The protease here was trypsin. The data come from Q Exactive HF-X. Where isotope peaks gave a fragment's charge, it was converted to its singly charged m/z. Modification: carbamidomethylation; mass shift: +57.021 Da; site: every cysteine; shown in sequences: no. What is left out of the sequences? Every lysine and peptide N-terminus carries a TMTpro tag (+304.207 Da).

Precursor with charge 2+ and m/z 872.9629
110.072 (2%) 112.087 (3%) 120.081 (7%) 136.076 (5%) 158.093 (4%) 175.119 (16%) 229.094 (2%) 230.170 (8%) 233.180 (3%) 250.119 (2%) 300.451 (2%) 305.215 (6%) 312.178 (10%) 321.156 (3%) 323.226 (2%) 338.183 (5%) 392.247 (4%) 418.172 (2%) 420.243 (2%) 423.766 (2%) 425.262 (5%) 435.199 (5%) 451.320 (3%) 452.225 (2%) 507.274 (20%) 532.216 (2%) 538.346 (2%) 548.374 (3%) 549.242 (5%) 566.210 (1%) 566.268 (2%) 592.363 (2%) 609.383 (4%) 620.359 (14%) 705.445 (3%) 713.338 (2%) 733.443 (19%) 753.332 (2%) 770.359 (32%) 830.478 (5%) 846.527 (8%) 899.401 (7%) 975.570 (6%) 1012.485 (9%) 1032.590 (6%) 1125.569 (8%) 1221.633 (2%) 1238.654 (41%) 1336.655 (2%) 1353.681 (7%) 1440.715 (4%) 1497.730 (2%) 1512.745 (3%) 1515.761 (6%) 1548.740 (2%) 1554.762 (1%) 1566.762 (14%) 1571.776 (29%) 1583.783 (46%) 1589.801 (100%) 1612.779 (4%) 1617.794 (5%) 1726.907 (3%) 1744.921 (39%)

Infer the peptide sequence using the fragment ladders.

Since the precursor at m/z 872.9629 has charge 2+, its neutral mass is 1743.911 Da.

Reading the y ions from the C-terminus, with water plus a proton (19.018) as the start:
y1 175.119: +156.101 = R
y2 338.183: +163.064 = Y
y3 452.225: +114.042 = N
y4 566.268: +114.043 = N
y5 713.338: +147.070 = F
y6 770.359: +57.021 = G
y7 899.401: +129.042 = E
y8 1012.485: +113.084 = L/I
y9 1125.569: +113.084 = L/I
y10 1238.654: +113.085 = L/I
y11 1353.681: +115.027 = D
Remaining mass between the last y ion and MH+: 391.24 = S with the terminal +304.21

b ions read from the N-terminal end; the starting point is a proton (1.007):
b1 392.247: +391.240 = S with the terminal +304.21
b2 507.274: +115.027 = D
b3 620.359: +113.085 = L/I
b4 733.443: +113.084 = L/I
b5 846.527: +113.084 = L/I
b6 975.570: +129.043 = E
b7 1032.590: +57.020 = G

Peptide matched to the spectrum: SDLLLEGFNNYR, computed mass 1743.912 Da. The masses do not tell L from I, so that choice is not read from the ladders.

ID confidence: 0.99
Peak labels: 175.119 y1; 338.183 y2; 452.225 y3; 566.268 y4; 713.338 y5; 770.359 y6; 899.401 y7; 1012.485 y8; 1125.569 y9; 1238.654 y10; 1353.681 y11; 392.247 b1; 507.274 b2; 620.359 b3; 733.443 b4; 846.527 b5; 975.570 b6; 1032.590 b7; 158.093 y1-NH3; 321.156 y2-NH3; 435.199 y3-NH3; 549.242 y4-NH3; 753.332 y6-NH3; 1221.633 y10-NH3; 1336.655 y11-NH3; 592.363 a3; 705.445 a4; 1744.921 parent; 229.094 internal NN; 112.087 imm(R-NH3); 120.081 imm(F); 136.076 imm(Y); 305.215 cleaved tag